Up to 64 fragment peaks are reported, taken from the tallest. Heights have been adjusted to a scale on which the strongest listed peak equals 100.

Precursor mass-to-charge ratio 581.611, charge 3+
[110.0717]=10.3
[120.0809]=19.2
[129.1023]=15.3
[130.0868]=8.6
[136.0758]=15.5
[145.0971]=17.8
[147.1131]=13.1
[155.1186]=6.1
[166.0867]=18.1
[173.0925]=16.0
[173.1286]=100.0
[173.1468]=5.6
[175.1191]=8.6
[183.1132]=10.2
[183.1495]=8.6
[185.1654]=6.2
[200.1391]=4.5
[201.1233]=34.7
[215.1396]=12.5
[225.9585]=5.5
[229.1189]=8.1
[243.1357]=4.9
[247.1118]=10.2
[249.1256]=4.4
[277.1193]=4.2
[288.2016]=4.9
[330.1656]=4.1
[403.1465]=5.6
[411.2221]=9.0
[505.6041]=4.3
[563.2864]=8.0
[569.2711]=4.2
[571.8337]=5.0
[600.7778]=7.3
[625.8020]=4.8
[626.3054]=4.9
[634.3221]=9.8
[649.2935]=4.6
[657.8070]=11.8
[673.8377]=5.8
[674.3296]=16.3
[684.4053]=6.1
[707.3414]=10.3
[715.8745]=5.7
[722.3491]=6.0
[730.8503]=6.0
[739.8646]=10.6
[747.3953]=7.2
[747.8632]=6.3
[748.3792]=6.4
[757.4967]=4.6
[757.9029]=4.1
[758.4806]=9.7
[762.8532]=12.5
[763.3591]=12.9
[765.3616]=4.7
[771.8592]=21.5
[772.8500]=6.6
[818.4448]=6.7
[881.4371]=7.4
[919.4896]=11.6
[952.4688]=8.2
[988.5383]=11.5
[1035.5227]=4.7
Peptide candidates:
  TVEVNTM[+15.9949]AHFWTYK | 0.99
PTMs: oxidation on M7
Matched intensity: 53%
Cleavages seen: 8 of 13
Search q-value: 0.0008
Observed mass: 1741.811 Da
Peak assignments:
y1 147.1131
y3 411.2221
y6 881.4371
y7 952.4688
y9++ 600.7778
y10++ 657.8070
y11++ 707.3414
y12++ 771.8592
b2 201.1233
b3 330.1656
y1-H2O 129.1023
y1-NH3 130.0868
y10-CH4SO++ 625.8020
y10-NH3++ 649.2935
y12-H2O++ 762.8532
b2-H2O 183.1132
b6-H2O 626.3054
a2 173.1286
int. VE 229.1189
immonium H 110.0717
immonium F 120.0809
immonium Y 136.0758
y12-H2O++ iso1 763.3591

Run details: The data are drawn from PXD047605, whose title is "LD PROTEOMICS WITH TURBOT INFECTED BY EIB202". Sample: Scophthalmus maximus. Sample conditions: material: liver lipid droplets; time: 48 hours post-injection; treatment: PBS injection (control). Protease for the digest: trypsin. Run on Q Exactive HF, fragmented with HCD.